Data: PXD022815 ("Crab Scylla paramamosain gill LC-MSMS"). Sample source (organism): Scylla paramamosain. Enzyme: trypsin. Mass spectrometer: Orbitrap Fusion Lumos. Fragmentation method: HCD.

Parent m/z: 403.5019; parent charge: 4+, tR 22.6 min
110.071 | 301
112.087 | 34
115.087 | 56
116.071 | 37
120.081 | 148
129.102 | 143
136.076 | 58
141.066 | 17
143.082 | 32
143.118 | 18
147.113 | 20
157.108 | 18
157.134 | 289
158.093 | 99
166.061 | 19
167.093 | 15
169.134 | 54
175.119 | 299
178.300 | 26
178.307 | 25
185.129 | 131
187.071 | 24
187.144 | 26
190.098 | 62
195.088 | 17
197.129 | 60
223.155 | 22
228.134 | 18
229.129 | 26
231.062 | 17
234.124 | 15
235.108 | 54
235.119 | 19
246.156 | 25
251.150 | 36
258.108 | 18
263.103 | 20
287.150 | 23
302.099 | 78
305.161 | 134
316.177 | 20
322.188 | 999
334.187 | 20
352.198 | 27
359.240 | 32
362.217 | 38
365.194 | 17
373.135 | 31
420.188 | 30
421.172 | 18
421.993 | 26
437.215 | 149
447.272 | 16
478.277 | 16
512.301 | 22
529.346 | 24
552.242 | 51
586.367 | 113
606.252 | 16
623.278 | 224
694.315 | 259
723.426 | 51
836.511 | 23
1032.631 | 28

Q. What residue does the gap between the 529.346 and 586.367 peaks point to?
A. Here the gap is 57.021, a match for glycine (G) with its residue mass of 57.021.

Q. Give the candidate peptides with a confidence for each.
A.
1. VKTLHPVIHGGILAR | 99%

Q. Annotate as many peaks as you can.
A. y1 (175.12) | y2 (246.16) | y3 (359.24) | y5 (529.35) | y6 (586.37) | y7 (723.43) | y7^2+ (362.22) | y8 (836.51) | y10 (1032.63) | y1-H2O (157.11) | y1-NH3 (158.09) | y2-NH3 (229.13) | int GGI (228.13) | int HPV (334.19) | int TLH (352.20) | int IHGG (365.19) | int LHPV (447.27) | H immonium (110.07) | R-NH3 immonium (112.09)

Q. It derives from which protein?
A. Bifunctional purine biosynthesis protein ATIC (O3P69_017433, A0AAW0TWC8), residues 66 to 80.